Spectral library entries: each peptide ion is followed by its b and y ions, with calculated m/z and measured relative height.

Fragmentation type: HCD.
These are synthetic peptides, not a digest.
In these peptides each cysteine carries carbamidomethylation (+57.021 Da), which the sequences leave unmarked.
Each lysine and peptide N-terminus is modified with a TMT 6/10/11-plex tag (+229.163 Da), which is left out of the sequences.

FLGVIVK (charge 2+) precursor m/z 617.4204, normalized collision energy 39
376.276 86 y1
377.239 100 b1
475.344 65 y2
490.323 50 b2
547.344 51 b3
588.428 62 y3
646.413 81 b4
687.497 16 y4
744.518 74 y5
759.497 56 b5
857.602 50 y6
858.565 38 b6

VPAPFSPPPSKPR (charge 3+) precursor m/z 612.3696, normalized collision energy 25
175.119 1 y1
272.172 2 y2
329.239 57 b1
455.787 3 y6(2+)
497.328 18 b3
504.314 69 y7(2+)
547.830 16 y8(2+)
669.890 25 y10(2+)
705.409 3 y11(2+)
741.450 10 b5
753.935 100 y12(2+)
782.469 3 b11(2+)
813.514 8 y5
828.482 32 b6
910.567 19 y6
1007.620 17 y7
1094.652 4 y8

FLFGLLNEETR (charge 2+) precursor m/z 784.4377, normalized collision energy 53
175.119 59 y1
276.167 48 y2
377.239 100 b1
405.209 8 y3
490.323 47 b2
534.252 3 y4
637.391 24 b3
648.295 2 y5
694.413 47 b4
807.497 10 b5
931.484 1 y8

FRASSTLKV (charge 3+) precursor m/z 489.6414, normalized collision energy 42
118.086 11 y1
267.173 28 b2(2+)
302.692 4 b3(2+)
346.208 6 b4(2+)
377.239 18 b1
389.724 7 b5(2+)
440.248 21 b6(2+)
475.344 100 y2
496.790 14 b7(2+)
533.340 6 b2
588.428 35 y3
689.476 16 y4
776.508 10 y5
879.489 11 b6
934.577 8 y7
992.573 17 b7

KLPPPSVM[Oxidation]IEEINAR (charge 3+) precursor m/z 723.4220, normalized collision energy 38
175.119 17 y1
246.156 8 y2
294.218 55 b1(2+)
350.760 100 b2(2+)
360.199 4 y3
399.286 55 b3(2+)
447.812 7 b4(2+)
473.283 13 y4
539.855 25 b6(2+)
587.428 48 b1
589.389 16 b7(2+)
602.326 14 y5
637.824 2 y11(2+)
662.907 10 b8(2+)
686.350 6 y12(2+)
700.512 30 b2
731.368 15 y6
734.877 2 y13(2+)
797.565 2 b3
844.452 13 y7
991.488 2 y8
1078.703 2 b6
1274.641 4 y11
1371.694 1 y12

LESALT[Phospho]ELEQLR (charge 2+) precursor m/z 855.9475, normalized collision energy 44
175.119 100 y1
288.203 19 y2
343.254 73 b1
416.262 45 y3
472.297 62 b2
545.304 14 y4
559.329 49 b3
630.366 69 b4
658.388 40 y5
743.450 28 b5
787.431 14 y6